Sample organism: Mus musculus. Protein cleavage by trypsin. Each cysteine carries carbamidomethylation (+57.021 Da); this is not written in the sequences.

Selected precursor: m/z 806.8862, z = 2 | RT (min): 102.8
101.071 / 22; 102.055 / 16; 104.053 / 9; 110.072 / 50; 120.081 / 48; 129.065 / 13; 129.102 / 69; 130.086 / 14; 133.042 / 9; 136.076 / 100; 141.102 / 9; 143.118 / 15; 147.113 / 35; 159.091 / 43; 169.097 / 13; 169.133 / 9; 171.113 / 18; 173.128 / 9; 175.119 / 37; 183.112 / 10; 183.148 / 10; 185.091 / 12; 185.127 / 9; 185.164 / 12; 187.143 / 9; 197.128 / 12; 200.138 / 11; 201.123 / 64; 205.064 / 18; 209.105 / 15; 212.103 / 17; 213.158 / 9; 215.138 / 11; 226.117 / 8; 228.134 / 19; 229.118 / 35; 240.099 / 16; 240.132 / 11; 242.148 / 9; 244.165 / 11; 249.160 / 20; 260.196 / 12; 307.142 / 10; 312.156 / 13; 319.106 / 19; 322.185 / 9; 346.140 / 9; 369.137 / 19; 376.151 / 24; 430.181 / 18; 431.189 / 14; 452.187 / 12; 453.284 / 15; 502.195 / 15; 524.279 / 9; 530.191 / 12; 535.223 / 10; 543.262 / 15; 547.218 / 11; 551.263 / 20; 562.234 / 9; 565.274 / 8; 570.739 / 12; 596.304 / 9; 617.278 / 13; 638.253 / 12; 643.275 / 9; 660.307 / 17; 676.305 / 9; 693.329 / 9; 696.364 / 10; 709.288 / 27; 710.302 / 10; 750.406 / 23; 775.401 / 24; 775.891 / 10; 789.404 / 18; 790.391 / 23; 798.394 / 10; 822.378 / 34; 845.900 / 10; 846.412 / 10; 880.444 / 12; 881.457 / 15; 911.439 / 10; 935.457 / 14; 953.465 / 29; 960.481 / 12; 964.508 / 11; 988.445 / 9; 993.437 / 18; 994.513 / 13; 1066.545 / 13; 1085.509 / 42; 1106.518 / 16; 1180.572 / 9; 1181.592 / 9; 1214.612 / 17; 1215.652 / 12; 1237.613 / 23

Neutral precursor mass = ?
The neutral mass is 1611.758 Da, from (m/z − 1.00728) × 2.

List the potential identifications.
#1 DLM(ox)GNIEQNEHAII (prob. 99%)

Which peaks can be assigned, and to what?
  101.071 imm. Q
  102.055 imm. E
  104.053 imm. M
  110.072 imm. H
  201.123 a2
  229.118 b2
  312.156 b3-64
  376.151 b3
  453.284 y4
  530.191 b5-17
  547.218 b5
  596.304 b6-64
  643.275 b6-17
  660.307 b6
  696.364 y6
  935.457 y8-18
  953.465 y8
  1066.545 y9
  1180.572 y10
  1237.613 y11